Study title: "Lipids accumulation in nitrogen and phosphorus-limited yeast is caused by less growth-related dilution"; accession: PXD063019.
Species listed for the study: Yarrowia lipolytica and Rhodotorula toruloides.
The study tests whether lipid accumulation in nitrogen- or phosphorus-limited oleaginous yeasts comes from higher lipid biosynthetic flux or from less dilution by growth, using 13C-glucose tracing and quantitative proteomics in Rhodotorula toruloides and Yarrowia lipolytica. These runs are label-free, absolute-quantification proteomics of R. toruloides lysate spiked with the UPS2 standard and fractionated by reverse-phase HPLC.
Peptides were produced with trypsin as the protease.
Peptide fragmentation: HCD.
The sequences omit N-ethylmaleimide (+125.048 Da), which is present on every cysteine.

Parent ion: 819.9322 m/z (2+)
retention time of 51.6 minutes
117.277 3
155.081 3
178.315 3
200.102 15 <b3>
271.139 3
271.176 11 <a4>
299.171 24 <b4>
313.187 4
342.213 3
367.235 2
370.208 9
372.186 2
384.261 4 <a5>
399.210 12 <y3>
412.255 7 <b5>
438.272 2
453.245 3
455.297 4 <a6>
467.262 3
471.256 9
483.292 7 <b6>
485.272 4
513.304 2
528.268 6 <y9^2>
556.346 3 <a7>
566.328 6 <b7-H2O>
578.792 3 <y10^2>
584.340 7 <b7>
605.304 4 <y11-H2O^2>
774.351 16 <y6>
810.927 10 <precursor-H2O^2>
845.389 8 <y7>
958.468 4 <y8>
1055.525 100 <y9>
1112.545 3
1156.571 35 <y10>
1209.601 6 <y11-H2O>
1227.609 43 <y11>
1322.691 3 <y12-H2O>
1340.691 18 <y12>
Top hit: GAAVIATPIAPYDHSR
Probability correct: 0.99
Theoretical neutral mass: 1637.8526 Da
Error: -1.7 ppm
Bond coverage: 9 of 15
Neutral mass: 1637.850 Da
Residues whose order the peaks leave open: G1-A3, P11-D13, H14-R16